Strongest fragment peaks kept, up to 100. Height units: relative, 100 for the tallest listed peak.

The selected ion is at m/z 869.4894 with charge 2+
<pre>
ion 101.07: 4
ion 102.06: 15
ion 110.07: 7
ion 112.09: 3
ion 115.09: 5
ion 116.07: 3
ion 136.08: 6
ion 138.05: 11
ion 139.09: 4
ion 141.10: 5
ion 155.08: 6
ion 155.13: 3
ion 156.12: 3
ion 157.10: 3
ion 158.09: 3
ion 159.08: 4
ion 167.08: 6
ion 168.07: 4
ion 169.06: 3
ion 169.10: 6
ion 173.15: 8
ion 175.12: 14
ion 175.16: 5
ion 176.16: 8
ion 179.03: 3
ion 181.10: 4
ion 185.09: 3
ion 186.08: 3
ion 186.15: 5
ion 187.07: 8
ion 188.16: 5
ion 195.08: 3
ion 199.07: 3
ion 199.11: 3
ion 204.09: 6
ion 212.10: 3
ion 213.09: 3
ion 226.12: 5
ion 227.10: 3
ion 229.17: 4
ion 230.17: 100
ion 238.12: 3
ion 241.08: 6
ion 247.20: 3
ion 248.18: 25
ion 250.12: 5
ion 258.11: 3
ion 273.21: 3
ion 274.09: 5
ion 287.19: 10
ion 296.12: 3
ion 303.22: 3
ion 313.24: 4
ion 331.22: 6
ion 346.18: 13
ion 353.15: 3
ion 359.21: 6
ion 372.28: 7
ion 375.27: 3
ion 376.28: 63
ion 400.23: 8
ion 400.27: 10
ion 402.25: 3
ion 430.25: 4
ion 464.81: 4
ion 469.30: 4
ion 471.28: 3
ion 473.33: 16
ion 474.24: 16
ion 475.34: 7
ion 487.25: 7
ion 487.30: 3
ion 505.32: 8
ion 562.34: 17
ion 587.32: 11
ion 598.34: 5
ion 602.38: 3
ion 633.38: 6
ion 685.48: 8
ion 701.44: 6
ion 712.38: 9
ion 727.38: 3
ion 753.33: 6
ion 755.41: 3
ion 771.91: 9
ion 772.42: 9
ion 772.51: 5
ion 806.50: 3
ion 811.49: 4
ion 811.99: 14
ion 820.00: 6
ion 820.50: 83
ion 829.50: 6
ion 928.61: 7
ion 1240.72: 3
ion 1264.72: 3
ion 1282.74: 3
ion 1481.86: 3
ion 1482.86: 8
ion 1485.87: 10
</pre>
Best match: [+229.1629]-GIS[+79.9663]QDRSPLVK[+229.1629]
ID confidence: 98%
Modifications: a TMT 6/10/11-plex tag on the N-terminus, phosphorylation on S3 and a TMT 6/10/11-plex tag on K11; Chemical formula: C67[13C]8H131N18[15N]2O24P; Theoretical neutral mass: 1736.9592 Da; Share of listed intensity explained: 40%; Backbone bonds with an ion: 7 of 10; Measured neutral mass: 1736.964 Da
Matched peaks: 101.07 [imm. Q], 112.09 [imm. R-NH3], 230.17 [intact tag], 287.19 [b1], 372.28 [a2], 376.28 [y1], 400.27 [b2], 464.81 [y6²⁺], 469.30 [b3-H3PO4], 475.34 [y2], 685.48 [y4], 712.38 [b5-H3PO4], 772.51 [y5], 820.50 [parent-H3PO4²⁺], 928.61 [y6], 1240.72 [y9-H3PO4], 1264.72 [b10-H3PO4]

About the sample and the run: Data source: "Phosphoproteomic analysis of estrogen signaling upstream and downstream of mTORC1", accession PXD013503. In terms of species, the sample is from Homo sapiens. Sample details: strain: MCF-7; material: cells; mixed conditions: estrogen; estrogen plus rapamycin. The mass spectrometer was Q Exactive.